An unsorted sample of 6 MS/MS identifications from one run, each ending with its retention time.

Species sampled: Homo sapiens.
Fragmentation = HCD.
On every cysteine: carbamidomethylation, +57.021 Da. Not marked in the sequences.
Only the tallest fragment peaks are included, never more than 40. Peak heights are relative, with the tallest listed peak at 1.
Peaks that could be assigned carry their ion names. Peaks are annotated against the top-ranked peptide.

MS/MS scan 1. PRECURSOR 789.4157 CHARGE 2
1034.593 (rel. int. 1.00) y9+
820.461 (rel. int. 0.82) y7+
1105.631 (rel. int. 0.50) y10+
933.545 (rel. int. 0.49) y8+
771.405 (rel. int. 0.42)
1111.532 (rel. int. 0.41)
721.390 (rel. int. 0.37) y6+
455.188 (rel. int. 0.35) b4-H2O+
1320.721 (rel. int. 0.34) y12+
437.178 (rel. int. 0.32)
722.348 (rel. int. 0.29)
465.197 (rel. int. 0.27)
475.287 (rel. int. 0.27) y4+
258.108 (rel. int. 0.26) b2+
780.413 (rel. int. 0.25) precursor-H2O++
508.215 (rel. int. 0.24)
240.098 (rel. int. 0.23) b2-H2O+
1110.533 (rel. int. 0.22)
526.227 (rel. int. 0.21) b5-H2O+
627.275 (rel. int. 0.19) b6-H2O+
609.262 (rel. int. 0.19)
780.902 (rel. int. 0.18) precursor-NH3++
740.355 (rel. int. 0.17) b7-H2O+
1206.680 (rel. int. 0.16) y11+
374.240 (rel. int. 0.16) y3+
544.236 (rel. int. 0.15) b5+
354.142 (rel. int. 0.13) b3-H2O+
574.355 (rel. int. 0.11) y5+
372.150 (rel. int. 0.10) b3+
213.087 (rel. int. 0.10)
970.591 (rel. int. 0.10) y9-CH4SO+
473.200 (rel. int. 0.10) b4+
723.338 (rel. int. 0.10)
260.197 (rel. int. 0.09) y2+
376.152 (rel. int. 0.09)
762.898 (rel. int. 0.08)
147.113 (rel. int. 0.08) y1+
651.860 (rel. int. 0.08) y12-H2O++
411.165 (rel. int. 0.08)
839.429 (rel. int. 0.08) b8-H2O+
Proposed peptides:
- EQNTATIVM[+15.9949]VTNLK, 99%
Retention time: 40.9 min

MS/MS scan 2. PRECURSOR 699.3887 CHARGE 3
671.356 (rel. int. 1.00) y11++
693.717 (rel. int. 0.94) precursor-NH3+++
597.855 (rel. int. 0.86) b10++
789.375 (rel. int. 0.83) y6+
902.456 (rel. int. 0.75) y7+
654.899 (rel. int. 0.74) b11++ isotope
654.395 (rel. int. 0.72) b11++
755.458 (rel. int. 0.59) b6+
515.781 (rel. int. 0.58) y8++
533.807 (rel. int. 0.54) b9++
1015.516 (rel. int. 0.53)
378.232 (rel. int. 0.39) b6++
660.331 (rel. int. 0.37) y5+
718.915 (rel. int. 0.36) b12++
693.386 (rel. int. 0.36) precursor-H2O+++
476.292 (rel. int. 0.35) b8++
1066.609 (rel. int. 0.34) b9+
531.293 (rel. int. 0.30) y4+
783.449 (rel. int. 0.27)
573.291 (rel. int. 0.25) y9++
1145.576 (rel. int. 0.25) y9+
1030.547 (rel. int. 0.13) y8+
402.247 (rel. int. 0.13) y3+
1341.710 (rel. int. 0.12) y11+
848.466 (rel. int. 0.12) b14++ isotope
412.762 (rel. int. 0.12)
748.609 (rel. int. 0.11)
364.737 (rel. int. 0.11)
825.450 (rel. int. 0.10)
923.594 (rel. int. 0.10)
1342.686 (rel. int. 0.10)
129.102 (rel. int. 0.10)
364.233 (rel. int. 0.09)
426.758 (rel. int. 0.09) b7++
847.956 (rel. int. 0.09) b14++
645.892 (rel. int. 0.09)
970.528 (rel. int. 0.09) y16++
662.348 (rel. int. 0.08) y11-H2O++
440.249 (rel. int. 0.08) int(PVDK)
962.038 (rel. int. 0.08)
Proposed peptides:
- RKYPPLPVDKLEEEINR, 99%
Retention time: 45.0 min

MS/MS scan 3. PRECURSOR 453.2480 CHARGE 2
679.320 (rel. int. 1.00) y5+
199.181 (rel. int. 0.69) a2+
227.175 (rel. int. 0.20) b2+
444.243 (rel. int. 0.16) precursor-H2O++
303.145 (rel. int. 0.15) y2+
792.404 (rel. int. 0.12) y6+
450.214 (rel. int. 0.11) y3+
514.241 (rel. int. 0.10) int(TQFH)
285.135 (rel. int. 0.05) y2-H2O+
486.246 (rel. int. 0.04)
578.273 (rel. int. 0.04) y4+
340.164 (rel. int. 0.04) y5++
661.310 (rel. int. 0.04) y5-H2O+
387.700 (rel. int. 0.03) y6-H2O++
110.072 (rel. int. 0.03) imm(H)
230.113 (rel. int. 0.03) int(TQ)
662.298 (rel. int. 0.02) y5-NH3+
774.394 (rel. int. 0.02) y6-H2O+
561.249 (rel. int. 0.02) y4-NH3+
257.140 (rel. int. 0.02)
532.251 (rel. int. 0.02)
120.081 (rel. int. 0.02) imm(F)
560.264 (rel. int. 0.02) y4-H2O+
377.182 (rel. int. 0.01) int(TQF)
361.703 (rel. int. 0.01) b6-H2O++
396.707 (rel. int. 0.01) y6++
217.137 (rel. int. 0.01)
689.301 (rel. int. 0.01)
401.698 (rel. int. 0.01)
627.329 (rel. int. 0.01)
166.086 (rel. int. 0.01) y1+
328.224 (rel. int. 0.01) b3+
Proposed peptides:
- LITQFHF, 99%
Retention time: 50.1 min

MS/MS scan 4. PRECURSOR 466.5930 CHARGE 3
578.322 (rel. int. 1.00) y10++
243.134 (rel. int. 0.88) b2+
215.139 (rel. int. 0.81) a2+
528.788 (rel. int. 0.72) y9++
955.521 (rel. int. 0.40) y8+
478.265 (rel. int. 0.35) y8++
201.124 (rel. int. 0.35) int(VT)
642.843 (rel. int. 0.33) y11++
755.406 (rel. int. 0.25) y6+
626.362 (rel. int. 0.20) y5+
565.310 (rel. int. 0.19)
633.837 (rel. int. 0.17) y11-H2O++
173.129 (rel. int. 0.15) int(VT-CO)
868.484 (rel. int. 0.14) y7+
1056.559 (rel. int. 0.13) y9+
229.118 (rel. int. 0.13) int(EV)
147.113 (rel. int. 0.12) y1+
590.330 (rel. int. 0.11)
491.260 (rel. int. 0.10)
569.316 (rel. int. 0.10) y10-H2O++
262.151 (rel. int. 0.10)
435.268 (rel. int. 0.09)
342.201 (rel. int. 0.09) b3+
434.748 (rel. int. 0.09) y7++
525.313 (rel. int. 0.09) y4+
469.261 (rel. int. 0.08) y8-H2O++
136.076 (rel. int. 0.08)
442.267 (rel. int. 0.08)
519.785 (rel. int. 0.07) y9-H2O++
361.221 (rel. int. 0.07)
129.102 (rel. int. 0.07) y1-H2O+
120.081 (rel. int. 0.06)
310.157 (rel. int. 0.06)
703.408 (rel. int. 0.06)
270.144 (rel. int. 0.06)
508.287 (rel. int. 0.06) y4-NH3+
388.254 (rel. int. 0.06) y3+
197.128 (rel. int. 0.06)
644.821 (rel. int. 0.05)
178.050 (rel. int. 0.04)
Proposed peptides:
- LEVTSLETHLQK, 99%
Retention time: 39.2 min

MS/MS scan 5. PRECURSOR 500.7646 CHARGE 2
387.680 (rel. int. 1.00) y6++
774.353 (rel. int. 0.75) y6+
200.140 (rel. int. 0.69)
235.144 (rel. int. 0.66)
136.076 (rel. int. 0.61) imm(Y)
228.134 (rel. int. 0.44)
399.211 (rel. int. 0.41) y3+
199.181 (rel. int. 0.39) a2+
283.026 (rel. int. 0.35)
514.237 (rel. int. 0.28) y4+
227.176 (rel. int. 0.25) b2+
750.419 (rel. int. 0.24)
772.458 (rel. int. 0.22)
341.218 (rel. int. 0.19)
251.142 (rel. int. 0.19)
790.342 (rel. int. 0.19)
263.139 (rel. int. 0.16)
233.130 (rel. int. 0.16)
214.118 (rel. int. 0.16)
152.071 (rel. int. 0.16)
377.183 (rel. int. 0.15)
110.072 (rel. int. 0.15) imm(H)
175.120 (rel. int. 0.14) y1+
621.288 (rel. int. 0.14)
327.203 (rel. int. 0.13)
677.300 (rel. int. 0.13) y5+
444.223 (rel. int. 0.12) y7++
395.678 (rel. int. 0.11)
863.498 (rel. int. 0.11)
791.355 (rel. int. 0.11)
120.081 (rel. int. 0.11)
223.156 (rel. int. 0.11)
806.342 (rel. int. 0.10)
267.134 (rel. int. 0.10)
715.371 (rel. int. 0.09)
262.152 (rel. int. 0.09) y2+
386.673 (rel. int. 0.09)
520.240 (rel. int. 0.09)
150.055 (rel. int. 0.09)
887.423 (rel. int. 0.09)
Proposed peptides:
- ILPYDHSR, 99%
Retention time: 39.3 min

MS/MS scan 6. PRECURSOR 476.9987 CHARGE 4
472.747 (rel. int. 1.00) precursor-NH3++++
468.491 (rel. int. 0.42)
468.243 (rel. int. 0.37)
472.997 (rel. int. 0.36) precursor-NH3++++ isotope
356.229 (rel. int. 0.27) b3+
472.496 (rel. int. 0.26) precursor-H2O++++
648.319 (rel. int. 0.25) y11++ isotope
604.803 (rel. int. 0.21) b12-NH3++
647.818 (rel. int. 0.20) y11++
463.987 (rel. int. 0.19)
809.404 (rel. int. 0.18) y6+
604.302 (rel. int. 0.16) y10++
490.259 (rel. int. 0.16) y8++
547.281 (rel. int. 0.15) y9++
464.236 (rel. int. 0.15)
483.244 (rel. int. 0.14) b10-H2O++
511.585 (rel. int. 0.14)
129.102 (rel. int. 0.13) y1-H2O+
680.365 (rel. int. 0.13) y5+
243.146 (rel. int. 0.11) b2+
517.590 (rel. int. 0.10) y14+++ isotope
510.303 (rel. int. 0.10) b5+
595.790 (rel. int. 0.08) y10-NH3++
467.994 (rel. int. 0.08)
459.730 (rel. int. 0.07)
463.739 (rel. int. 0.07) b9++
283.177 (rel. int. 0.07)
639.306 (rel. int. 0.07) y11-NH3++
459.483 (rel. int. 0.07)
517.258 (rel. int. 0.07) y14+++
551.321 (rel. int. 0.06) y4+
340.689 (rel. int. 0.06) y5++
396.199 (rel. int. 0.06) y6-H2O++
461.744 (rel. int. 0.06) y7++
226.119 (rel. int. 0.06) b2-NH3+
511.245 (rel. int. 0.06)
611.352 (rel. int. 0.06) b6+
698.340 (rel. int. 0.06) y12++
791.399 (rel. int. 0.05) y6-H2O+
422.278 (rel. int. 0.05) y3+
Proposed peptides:
- NKIPGTSNNGLEEEFKK, 99%
Retention time: 34.7 min